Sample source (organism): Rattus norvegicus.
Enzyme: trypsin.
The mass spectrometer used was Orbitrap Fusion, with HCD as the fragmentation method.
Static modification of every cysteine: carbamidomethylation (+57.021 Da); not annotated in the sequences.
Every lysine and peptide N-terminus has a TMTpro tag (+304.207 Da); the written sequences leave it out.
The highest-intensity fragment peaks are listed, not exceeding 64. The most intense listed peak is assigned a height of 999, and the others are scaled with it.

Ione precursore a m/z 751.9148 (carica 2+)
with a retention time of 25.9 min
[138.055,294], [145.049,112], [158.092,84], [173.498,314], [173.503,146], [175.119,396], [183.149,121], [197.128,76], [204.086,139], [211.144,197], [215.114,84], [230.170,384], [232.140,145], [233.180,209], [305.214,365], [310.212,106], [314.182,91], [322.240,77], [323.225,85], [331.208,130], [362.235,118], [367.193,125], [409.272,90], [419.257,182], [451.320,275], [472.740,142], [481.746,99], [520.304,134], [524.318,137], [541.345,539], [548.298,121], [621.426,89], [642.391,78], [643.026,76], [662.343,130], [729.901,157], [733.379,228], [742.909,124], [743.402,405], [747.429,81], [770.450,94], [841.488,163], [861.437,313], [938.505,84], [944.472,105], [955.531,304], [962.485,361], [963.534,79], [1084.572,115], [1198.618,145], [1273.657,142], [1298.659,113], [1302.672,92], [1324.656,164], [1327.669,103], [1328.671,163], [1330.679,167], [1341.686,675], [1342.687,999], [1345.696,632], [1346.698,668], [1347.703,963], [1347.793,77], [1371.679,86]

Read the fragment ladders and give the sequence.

For the precursor at m/z 751.9148 in charge state 2+, the neutral mass is 1501.815 Da.

Start at 19.018 (water plus a proton) and follow the y series from the C-terminus:
y1 175.119: +156.101 = R
y2 232.140: +57.021 = G
y3 331.208: +99.068 = V
y5 541.345: +210.137 = a gap that fits L/I + P (order open)
y6 642.391: +101.046 = T
y7 770.450: +128.059 = Q
y8 841.488: +71.038 = A
y9 955.531: +114.043 = N
y10 1084.572: +129.041 = E
From the last y ion up to MH+: 418.25 = N with the terminal +304.21

b series, read from the N-terminus, starting from a proton (1.007):
b1 419.257: +418.250 = N with the terminal +304.21
b2 548.298: +129.041 = E
b3 662.343: +114.045 = N
b4 733.379: +71.036 = A
b5 861.437: +128.058 = Q
b6 962.485: +101.048 = T

The steps fix NENAQT(210.137 Da)VGR, where a mass stands for residues that they leave open.

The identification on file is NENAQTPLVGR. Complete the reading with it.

210.137 Da is PL, whose residues add up to 210.137.
The whole peptide comes to 1501.817 Da, against 1501.815 measured.

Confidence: very high
Identified fragments: 541.35 y5; 743.40 precursor-17(2+); 175.12 y1; 305.21 intact tag; 962.49 b6; 861.44 b5; 955.53 y9; 733.38 b4; 419.26 b1; 841.49 y8; 232.14 y2; 524.32 y5-17; 520.30 a2; 331.21 y3; 662.34 b3; 742.91 precursor-18(2+); 548.30 b2; 1084.57 y10; 310.21 int PLV; 944.47 b6-18; 770.45 y7; 314.18 y3-17; 938.51 y9-17; 158.09 y1-17; 215.11 y2-17; 642.39 y6